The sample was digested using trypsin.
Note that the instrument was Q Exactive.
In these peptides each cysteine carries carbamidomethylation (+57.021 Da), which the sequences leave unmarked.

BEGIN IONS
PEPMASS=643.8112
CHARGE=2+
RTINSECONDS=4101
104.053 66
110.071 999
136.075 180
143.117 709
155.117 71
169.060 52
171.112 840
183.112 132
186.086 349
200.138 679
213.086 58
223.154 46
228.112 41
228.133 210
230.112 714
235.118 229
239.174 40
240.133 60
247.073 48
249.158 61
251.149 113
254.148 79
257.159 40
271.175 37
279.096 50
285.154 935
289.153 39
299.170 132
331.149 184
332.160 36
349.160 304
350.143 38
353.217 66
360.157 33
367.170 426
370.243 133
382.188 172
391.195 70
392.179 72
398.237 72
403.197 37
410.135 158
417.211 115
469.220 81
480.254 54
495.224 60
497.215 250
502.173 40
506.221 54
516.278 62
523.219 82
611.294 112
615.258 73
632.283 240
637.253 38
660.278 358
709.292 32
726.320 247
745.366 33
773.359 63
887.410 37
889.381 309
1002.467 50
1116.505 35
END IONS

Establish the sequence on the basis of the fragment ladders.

The precursor has m/z 643.8112 and charge 2+, which gives a neutral mass of 1285.608 Da.

y series, read from the C-terminus, starting from water plus a proton (19.018):
y2 230.112: +211.094 = tentatively N + P, order unknown
y3 367.170: +137.058 = H
y4 480.254: +113.084 = L/I
y5 611.294: +131.040 = M
y6 726.320: +115.026 = D
y7 889.381: +163.061 = Y
y8 1002.467: +113.086 = L/I
y9 1116.505: +114.038 = N
Delta (MH+ - last y): 170.11 = tentatively A + V, or G + L/I, order unknown

The b series goes from the N-terminus, and its starting value is a proton (1.007):
b2 171.112: +170.105 = tentatively A + V, or G + L/I, order unknown
b3 285.154: +114.042 = N
b4 398.237: +113.083 = L/I

Reading, N- to C-terminus: <gap 170.105>NLYDMLH<gap 211.094> (unresolved stretches are given as masses). Mass does not tell L from I, so L stands for either.

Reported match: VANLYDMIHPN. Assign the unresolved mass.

170.105 = VA (calculated 170.106)
211.094 = PN (calculated 211.096)
Peptide mass: 1285.613 Da (calculated).

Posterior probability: 0.99
Ion assignments: 110.071: Imm-H; 285.154: b3; 171.112: b2; 230.112: y2; 143.117: a2; 200.138: int NL-CO; 367.170: y3; 186.086: int AN; 889.381: y7; 349.160: y3-H2O; 497.215: int DMIH; 726.320: y6; 235.118: int HP; 228.133: int NL; 136.075: Imm-Y; 382.188: int MIH; 410.135: int YDM; 370.243: a4; 299.170: int ANL; 251.149: int IH; 611.294: y5; 523.219: int LYDM; 392.179: int LYD; 398.237: b4; 391.195: int NLY; 104.053: Imm-M; 213.086: y2-NH3; 506.221: int NLYD; 480.254: y4; 279.096: int YD; 1002.467: y8; 247.073: int DM; 223.154: int IH-CO; 257.159: a3; 350.143: y3-NH3; 1116.505: y9; 360.157: int DMI; 709.292: y6-NH3